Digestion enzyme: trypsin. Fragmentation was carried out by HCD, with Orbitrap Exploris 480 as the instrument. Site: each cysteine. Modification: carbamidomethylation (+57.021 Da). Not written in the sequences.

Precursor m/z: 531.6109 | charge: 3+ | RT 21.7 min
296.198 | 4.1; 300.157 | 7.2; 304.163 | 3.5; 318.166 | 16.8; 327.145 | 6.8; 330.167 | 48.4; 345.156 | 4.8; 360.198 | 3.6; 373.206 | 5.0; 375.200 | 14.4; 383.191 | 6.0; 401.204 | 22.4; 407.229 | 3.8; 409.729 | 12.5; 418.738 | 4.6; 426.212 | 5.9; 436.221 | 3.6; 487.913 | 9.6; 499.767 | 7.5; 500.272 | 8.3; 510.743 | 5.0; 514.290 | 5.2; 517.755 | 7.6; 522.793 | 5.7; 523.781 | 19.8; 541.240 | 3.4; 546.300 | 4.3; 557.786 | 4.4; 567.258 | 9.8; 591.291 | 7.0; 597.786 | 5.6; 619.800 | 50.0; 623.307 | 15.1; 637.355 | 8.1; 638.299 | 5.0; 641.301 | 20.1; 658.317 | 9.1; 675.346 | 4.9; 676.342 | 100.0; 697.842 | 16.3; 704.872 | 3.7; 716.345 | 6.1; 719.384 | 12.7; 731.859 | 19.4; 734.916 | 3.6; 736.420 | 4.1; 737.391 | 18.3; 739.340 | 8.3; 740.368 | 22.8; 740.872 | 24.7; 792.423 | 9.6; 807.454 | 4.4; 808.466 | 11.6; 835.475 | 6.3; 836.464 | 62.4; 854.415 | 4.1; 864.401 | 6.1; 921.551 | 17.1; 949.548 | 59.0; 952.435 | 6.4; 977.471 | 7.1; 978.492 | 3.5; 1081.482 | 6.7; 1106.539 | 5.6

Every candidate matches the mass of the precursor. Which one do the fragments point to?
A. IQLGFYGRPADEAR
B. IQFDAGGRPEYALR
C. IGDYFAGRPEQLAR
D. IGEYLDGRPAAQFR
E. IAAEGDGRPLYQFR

Best fit: A
Matched b and y fragment ions: 8 for A, 2 for B, 3 for C, 2 for D and 1 for E.

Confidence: near certain, 99%
Assignments: y12++ at 676.34 | y11++ at 619.80 | y13++ isotope at 740.87 | y13++ at 740.37 | y13-NH3++ at 731.86 | y3 at 375.20 | y6 at 658.32 | y9++ at 517.76 | y10++ at 591.29 | y8-NH3 at 854.42 | y8++ at 436.22